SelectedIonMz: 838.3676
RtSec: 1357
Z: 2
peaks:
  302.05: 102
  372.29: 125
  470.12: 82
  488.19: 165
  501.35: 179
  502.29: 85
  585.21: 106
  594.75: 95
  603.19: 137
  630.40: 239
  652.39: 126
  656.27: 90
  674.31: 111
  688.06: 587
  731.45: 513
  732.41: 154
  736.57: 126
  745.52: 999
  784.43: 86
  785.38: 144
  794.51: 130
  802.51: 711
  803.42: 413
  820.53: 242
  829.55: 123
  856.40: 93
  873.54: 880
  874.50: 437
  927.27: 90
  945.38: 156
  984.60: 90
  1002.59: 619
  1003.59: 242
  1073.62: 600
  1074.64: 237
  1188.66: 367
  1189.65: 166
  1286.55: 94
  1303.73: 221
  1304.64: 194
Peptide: ADDADDAEAATEEKPK
Confidence: very high
Modified residues: none; Molecular formula: C67H106N18O32; Monoisotopic mass: 1674.7221 Da; Precursor mass error: -0.8 ppm; Organism: Butyrivibrio fibrisolvens; Observed mass: 1674.721 Da; Stretches of unproven order: A1-D2, K14-K16
What each peak is:
y3 372.29
y4 501.35
y5 630.40
y6 731.45
y7 802.51
y8 873.54
y9 1002.59
y10 1073.62
y11 1188.66
y12 1303.73
y12^2+ 652.39
y13^2+ 688.06
y14^2+ 745.52
b3 302.05
b5 488.19
b6 603.19
b7 674.31
b10 945.38
y7-H2O 784.43
y9-H2O 984.60
y14-H2O^2+ 736.57
b5-H2O 470.12
b6-H2O 585.21
b7-H2O 656.27
b9-H2O 856.40
b13-H2O 1286.55
b8-H2O or y7-NH3 785.38
p-H2O^2+ 829.55
y6 13C 732.41
y8 13C 874.50
y9 13C 1003.59
y10 13C 1074.64
y11 13C 1189.65

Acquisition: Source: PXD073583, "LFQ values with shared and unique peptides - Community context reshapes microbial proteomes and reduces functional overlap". Synthetic consortia of gut-derived bacteria were grown as single cultures, pairwise cultures and four-member communities in YCFA medium with wheat straw fiber or fructose as the carbon source. Proteomes of cell pellets and supernatants were profiled to test how community partners, versus carbon source, shape each species' protein abundance and functional overlap. The sample: medium: YCFA medium. Protein digestion was performed with trypsin. The method of fragmentation was CID. Expect fragment mass errors of up to 0.5 m/z.